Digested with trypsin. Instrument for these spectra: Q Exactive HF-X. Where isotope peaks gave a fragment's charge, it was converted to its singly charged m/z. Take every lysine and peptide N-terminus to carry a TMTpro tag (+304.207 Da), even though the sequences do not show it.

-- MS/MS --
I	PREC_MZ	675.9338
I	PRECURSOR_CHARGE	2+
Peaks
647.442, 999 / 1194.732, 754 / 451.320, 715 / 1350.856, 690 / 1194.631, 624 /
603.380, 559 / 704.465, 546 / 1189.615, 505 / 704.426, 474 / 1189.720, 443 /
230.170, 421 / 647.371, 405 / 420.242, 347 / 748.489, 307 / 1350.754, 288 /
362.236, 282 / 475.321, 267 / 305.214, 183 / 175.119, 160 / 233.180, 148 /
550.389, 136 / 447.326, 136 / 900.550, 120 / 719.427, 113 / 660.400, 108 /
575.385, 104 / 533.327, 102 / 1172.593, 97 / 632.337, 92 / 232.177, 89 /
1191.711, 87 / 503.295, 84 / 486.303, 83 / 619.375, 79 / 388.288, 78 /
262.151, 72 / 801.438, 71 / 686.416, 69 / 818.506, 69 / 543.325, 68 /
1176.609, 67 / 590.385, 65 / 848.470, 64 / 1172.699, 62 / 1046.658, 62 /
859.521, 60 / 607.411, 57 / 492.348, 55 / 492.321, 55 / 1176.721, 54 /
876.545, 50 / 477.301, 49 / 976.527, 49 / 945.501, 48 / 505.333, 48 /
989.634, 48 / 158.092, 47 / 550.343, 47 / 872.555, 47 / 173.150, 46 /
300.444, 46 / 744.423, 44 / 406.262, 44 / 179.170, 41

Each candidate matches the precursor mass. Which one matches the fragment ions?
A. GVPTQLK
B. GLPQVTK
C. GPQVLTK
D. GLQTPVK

Pick D, GLQTPVK. Number of matched b and y ions: 4 for A, 6 for B, 5 for C and 11 for D.

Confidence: 99%
What each peak is: intact tag = 305.214, b1 = 362.236, a2 = 447.326, y1 = 451.320, b2 = 475.321, y2 = 550.389, a3 = 575.385, b3 = 603.380, y3 = 647.442, b4-H2O = 686.416, b4 = 704.426, y4 = 748.489, y5-NH3 = 859.521, a6 = 872.555, y5 = 876.545, b6 = 900.550, y6 = 989.634, precursor = 1350.856